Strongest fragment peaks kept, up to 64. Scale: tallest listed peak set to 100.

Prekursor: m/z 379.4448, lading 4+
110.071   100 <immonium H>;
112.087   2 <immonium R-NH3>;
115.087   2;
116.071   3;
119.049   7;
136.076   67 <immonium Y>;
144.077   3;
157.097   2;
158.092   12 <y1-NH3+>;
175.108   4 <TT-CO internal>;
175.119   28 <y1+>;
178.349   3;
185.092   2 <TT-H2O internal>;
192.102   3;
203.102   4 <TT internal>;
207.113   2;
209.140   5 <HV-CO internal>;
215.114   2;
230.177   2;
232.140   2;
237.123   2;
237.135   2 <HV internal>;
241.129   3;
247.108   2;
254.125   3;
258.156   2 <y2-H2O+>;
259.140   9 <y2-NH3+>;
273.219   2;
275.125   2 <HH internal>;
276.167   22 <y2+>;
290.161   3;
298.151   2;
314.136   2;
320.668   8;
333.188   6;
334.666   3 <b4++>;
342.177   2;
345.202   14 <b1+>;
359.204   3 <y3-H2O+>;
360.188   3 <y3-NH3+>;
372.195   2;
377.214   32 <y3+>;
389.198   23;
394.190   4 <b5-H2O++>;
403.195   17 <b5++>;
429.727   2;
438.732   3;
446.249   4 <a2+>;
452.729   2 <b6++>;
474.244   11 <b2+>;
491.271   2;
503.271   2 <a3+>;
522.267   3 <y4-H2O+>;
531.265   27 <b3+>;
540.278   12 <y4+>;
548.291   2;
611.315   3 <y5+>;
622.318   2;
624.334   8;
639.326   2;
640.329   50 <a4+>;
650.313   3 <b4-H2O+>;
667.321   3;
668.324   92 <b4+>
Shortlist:
1) (tmt)-DEGHHVAYTTR (confident)
Modified residues: a TMT 6/10/11-plex tag on the N-terminus; Calculated mass: 1513.7476 Da; Mass error: +1.6 ppm; Bond coverage: 10 of 10; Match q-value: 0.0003; Precursor neutral mass: 1513.750 Da; Residues the ladder does not order: none

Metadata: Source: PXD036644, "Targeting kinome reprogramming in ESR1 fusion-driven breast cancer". Species listed for the study: Homo sapiens and Mus musculus. Proteins were proteolysed with trypsin. Mass spectrometer LTQ Orbitrap, fragmentation HCD.